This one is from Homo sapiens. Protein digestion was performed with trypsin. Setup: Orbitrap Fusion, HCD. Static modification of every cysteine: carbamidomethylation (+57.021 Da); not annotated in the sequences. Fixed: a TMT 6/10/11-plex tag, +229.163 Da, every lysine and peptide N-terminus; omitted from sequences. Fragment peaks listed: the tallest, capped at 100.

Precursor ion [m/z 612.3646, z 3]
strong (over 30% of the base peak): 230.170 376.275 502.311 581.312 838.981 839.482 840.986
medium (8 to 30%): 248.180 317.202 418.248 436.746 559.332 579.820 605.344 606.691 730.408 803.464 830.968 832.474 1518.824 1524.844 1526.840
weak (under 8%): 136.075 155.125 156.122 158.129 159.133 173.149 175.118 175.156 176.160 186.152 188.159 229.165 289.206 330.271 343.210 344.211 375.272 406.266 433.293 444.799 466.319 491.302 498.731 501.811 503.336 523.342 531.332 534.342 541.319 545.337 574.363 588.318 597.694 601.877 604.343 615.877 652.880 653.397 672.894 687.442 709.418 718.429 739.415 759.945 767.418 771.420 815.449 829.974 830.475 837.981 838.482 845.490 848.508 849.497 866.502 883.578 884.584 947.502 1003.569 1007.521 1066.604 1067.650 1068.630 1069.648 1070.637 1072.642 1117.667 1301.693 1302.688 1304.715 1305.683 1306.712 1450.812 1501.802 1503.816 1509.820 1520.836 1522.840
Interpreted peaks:
230.170 intact tag
376.275 y1
502.311 b5++
832.474 y5
730.408 b9++
559.332 b6++
605.344 y3
606.691 p-NH3+++
418.248 b2
317.202 b1
531.332 b3
947.502 y6
718.429 y4
759.945 y9++
491.302 y2
503.336 a3
672.894 b8++
289.206 a1
815.449 y5-NH3
615.877 b7++
652.880 y7++
588.318 y3-NH3
709.418 y8++
444.799 b4++
1117.667 b6
Sequences that fit:
#1 STIKDNINDK: almost certain
PTMs: only the fixed ones | Formula: C71[13C]12H142N17[15N]3O25 | Calculated monoisotopic mass: 1834.0769 Da | Bonds covered: 9 of 9 | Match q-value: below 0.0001 | Protein: UV radiation resistance-associated gene protein (UVRAG, Q9P2Y5) | Precursor neutral mass: 1834.072 Da